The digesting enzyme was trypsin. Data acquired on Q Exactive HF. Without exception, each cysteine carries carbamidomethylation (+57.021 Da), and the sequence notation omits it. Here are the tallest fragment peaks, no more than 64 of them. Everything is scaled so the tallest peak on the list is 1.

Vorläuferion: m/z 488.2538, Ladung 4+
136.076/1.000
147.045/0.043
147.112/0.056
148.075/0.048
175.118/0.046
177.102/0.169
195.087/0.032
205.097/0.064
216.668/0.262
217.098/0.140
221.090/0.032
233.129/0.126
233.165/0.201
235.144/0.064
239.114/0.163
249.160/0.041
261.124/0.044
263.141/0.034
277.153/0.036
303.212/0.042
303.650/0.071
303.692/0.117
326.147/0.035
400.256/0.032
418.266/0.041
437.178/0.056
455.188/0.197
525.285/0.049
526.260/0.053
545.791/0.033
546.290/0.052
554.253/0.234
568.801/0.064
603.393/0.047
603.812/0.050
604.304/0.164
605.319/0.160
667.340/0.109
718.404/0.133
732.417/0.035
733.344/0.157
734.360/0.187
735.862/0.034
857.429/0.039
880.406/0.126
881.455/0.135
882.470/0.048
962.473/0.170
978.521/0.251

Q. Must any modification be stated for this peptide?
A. No modifications to list.

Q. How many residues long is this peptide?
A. 17 residues in total.

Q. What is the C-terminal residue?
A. K, lysine.

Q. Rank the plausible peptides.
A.
1) THSEVLFSAPYLKENSK (0.99)

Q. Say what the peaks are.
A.
  136.08 immonium Y
  978.52 y8
  554.25 b5
  455.19 b4
  239.11 b2
  605.32 y5
  881.46 y7
  718.40 y6
  233.13 internal PY-CO
  667.34 b6
  568.80 y10^2
  147.11 y1
  437.18 b4-H2O
  526.26 b10-H2O^2
  525.29 y9^2
  261.12 internal PY
  249.16 internal YL-CO
  277.15 internal YL
  326.15 b3

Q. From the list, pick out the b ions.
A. b2, b3, b4, b5 and b6.

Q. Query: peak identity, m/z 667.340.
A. Peak m/z 667.340 -> b6: the first 6 residues (THSEVL), charge 1+.